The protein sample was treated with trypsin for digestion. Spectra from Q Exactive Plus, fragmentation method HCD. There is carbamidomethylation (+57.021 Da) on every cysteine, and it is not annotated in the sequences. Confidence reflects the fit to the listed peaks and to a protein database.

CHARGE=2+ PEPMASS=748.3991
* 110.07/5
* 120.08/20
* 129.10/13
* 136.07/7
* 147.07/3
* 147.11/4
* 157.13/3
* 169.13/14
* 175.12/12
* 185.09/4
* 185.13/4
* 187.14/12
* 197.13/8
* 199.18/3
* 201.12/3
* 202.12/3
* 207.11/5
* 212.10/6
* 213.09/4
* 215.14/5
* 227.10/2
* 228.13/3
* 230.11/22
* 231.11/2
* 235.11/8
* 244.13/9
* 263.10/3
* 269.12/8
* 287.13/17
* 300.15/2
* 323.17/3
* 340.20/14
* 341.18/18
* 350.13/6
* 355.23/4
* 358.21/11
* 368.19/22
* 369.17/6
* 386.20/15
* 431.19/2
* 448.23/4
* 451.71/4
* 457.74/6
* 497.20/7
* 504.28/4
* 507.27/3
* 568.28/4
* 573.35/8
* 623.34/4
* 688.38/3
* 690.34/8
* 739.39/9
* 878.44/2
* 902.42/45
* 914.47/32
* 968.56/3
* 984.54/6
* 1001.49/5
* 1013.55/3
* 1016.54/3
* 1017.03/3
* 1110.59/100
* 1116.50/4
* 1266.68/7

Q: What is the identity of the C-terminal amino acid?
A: Arginine, i.e. R.

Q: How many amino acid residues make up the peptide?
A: Number of residues: 13.

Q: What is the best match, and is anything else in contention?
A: QTGVPVPEDLVWR, 99%

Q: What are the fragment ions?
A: 1110.59 (y_9); 914.47 (y_7); 230.11 (b_2); 368.19 (b_4-18); 287.13 (b_3); 386.20 (b_4); 175.12 (y_1); 358.21 (a_4); 739.39 (precursor-18(2+)); 197.13 (internal VP); 573.35 (y_4); 269.12 (b_3-18); 1266.68 (y_11); 369.17 (b_4-17); 457.74 (y_7(2+)); 212.10 (b_2-18); 213.09 (b_2-17); 688.38 (y_5); 202.12 (a_2); 1013.55 (y_8); 227.10 (internal PE)

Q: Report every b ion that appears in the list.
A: b2, b3 and b4.

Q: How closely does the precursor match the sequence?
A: The mass error is +0.4 ppm, as the calculated m/z is 748.3988.